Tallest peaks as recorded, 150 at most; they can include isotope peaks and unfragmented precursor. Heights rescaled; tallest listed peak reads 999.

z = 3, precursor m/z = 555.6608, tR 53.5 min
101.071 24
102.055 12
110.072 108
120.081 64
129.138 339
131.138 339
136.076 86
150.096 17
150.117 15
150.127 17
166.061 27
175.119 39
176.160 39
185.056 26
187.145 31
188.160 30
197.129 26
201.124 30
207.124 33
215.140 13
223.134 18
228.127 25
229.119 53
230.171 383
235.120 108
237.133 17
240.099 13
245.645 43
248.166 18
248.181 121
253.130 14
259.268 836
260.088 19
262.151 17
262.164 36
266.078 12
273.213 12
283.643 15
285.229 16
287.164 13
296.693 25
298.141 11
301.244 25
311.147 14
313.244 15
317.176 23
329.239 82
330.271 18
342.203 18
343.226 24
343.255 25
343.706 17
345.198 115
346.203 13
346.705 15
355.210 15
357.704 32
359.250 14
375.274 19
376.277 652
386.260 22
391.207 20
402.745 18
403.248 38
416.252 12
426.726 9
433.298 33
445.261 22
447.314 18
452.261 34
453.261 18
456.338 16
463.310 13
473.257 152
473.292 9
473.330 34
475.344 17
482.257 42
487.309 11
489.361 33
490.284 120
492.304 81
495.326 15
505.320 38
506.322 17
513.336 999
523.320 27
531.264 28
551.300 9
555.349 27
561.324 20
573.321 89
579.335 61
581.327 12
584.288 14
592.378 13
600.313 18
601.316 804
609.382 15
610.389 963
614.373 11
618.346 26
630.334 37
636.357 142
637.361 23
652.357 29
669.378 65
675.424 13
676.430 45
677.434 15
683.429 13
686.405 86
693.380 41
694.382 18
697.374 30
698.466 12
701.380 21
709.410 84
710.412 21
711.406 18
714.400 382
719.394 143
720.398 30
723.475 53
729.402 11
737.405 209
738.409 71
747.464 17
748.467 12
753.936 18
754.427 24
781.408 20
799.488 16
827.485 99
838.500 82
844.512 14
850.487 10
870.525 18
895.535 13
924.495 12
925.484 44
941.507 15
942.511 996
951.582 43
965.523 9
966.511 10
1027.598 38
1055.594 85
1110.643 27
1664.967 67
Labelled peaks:
immonium Q	101.071
immonium H	110.072
tag reporter	129.138
tag reporter	131.138
int LD-28	201.124
int PH-28	207.124
int LD	229.119
whole tag	230.171
int PH	235.120
int ILD	342.203
b1	345.198
b1+i	346.203
y1-17	359.250
y1	376.277
a2	445.261
b2	473.257
y2-18	495.326
y2	513.336
a3	573.321
b3-17	584.288
y3-18	592.378
b3	601.316
y3	610.389
b9-18^2	636.357
a4	686.405
b4-17	697.374
b4	714.400
y4	723.475
a5	799.488
b5	827.485
y5	838.500
b6-18	924.495
b6-17	925.484
b6	942.511
y6	951.582
a7	1027.598
b7	1055.594
Putative peptide: (tmt)-DQQILDLPHK(tmt)
Reliability: 0.99
Matched intensity: 64%
Bond coverage: 9 of 9
Protein's organism: Bacillus subtilis
Cleavage: one end was not made by the enzyme
Residues whose order the peaks leave open: none

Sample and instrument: The sample originates from Bacillus subtilis PY79. Sample details: strain: PY79; material: mature spores; extract: high pH reversed-phase peptide fraction; fraction: 4. enzyme=trypsin. The spectra were recorded on Orbitrap Fusion.